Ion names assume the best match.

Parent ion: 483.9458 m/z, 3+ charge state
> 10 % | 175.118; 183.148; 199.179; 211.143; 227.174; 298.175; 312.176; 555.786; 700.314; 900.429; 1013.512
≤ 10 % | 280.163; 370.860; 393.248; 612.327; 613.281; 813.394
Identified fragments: a2+ 199.18; y2+ 312.18; y7+ 900.43; b2+ 227.17; internal-LP-CO 183.15; y5+ 700.31; internal-LP 211.14; y9++ 555.79; y8+ 1013.51; y1+ 175.12; internal-PLS 298.18; y6+ 813.39; y10++ 612.33; y4+ 613.28; internal-PLS-H2O 280.16; y9+++ 370.86
Ranking:
1. LILPLSLSWDHR (firm)
Formula: C68H108N18O17
Calculated monoisotopic mass: 1448.8140 Da
Measured neutral mass: 1448.816 Da
Order not shown by the fragments: W9-D10

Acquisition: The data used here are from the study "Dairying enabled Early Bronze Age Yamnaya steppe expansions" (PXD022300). Ancient dental calculus from individuals of the western Eurasian steppe, from the Eneolithic to the Late Bronze Age, was analysed by shotgun palaeoproteomics. The aim was to detect dietary milk proteins and their animal source, and to test whether dairying began at the start of the Early Bronze Age. Each run is one individual's calculus extract. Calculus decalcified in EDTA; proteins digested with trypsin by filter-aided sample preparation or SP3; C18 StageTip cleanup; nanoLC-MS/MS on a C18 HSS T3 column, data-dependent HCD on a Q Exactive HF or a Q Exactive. The sample: organism: Homo sapiens; material: dental calculus (ancient). The protease used was trypsin. Spectra were acquired on Q Exactive HF.